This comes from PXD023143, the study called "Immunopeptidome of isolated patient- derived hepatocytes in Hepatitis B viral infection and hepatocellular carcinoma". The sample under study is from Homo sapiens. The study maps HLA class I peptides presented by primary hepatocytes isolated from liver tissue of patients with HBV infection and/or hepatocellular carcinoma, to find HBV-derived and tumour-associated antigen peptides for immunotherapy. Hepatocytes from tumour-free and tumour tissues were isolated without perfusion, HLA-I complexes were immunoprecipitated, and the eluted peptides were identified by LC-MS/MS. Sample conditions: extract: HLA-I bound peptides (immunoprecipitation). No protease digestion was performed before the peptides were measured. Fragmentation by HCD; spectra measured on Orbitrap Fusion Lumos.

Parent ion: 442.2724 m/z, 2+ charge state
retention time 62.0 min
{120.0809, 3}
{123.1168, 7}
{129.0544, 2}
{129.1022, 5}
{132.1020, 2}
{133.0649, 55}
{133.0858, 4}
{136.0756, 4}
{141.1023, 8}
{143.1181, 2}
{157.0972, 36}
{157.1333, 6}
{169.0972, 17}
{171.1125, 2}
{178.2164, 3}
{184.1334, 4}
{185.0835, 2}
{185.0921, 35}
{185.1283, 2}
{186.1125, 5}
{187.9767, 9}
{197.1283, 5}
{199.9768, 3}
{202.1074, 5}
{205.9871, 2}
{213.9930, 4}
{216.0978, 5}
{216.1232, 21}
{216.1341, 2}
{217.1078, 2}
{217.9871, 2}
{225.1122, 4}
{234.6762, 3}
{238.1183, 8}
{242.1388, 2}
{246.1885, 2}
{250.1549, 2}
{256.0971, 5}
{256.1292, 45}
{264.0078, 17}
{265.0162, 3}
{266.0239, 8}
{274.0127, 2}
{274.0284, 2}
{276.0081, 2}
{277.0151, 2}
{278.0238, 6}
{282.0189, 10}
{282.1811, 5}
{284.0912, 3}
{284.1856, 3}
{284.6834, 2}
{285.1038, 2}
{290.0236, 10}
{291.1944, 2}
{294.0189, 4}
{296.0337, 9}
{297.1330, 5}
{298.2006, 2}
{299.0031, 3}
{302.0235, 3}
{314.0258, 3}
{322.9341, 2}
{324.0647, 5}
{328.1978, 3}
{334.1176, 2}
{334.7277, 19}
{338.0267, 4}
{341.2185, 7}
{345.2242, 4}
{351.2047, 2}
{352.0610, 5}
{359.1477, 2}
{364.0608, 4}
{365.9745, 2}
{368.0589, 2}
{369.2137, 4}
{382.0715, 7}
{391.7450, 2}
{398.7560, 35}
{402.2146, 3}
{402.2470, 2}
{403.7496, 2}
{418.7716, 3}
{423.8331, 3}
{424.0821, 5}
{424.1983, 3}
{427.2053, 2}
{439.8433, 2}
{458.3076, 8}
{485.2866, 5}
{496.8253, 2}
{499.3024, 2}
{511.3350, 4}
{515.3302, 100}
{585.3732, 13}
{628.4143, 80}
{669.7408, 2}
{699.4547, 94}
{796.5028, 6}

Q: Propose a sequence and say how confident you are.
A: SPALGLRGL - near certain

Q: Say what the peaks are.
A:
132.1020,y1
141.1023,int PA-CO
157.0972,a2
157.1333,int AL-CO
169.0972,int PA
171.1125,y2-H2O
185.0921,b2
185.1283,int AL
238.1183,b3-H2O
256.1292,b3
282.1811,int PAL
328.1978,y3-NH3
341.2185,a4
345.2242,y3
351.2047,b4-H2O
369.2137,b4
398.7560,y8++
458.3076,y4
515.3302,y5
628.4143,y6
699.4547,y7
796.5028,y8

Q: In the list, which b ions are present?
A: b2, b3 and b4.

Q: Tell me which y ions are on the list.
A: y1, y3, y4, y5, y6, y7 and y8.

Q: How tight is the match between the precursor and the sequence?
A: The deviation from the calculated m/z of 442.2716 is +1.7 ppm.